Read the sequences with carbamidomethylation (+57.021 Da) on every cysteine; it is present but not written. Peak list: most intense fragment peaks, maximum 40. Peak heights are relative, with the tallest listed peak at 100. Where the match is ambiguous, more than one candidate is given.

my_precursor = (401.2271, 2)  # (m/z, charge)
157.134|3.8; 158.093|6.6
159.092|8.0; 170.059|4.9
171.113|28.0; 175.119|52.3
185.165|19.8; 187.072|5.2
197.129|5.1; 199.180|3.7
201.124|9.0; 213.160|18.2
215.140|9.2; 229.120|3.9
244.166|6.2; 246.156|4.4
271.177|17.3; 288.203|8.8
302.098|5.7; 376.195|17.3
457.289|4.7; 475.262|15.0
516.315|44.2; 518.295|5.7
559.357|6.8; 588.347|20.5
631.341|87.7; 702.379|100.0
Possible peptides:
1. VADDILR (confidence 95%)
PTMs: none; Formula: C34H60N10O12; Theoretical neutral mass: 800.4392 Da; Precursor mass error: +0.5 ppm; Share of listed intensity explained: 71%; Bond coverage: 5 of 6; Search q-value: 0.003; Measured neutral mass: 800.440 Da; Order taken from the database: D4-I5
Interpreted peaks: 158.093: y1-NH3, 171.113: b2, 175.119: y1, 187.072: internal AD, 201.124: internal DI-CO, 229.120: internal DI, 271.177: y2-NH3, 288.203: y2, 302.098: internal ADD, 516.315: y4, 631.341: y5, 702.379: y6

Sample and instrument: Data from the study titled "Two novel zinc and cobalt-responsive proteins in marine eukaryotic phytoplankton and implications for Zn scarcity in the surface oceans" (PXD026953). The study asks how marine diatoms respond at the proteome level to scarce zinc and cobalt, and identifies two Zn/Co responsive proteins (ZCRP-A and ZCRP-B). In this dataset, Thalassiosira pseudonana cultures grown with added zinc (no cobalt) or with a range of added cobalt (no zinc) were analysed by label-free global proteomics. Recorded for this sample: organism: Thalassiosira pseudonana; strain: CCMP1335; material: whole cells; treatment: cobalt added (no zinc); time: log phase; medium: EDTA-buffered trace metal seawater medium. Protein digestion was performed with trypsin. The mass spectrometer was Q Exactive.